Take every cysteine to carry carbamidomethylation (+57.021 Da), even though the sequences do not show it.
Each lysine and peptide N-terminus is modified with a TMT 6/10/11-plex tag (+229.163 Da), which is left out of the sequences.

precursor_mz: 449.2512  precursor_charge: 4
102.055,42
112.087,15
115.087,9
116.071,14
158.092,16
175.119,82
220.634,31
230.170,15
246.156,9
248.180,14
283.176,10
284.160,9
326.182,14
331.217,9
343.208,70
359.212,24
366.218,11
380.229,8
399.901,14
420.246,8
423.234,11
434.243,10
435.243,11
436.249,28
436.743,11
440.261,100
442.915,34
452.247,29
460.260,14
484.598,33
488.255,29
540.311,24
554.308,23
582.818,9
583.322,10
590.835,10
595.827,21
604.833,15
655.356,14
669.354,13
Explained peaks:
y4: 440.26
y1: 175.12
y3: 343.21
imm E: 102.06
b10^3+: 484.60
y4^2+: 220.63
b2: 488.26
b9^3+: 452.25
y11^3+: 436.25
b1: 359.21
b7-17^2+: 554.31
y1-17: 158.09
imm R-17: 112.09
b8-17^2+: 604.83
whole tag: 230.17
a2: 460.26
y3-17: 326.18
b9-17^2+: 669.35
y4-17: 423.23
y2: 246.16
a1: 331.22
Putative peptide: EENRRPLTEPPAR
P(correct): 0.99
Formula: C73[13C]4H129N24[15N]O24; Theoretical neutral mass: 1792.9747 Da; Precursor mass error: +0.6 ppm; Matched intensity: 71%; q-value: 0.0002; Protein match: UBX domain-containing protein 7 (Ubxn7, Q6P5G6); Protein's organism: Mus musculus; Measured neutral mass: 1792.976 Da; Order not fixed by the main ion series: N3-E9

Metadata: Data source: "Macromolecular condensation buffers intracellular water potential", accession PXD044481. Biological source: Mus musculus. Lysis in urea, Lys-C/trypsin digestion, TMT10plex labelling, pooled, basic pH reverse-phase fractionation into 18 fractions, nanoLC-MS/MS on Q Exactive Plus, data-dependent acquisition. Sample conditions: material: primary lung fibroblasts; tmt channels: control, hypoosmotic, hyperosmotic, low temperature, high temperature (duplicates) mixed in one run. Enzyme: trypsin. Frag. method: HCD.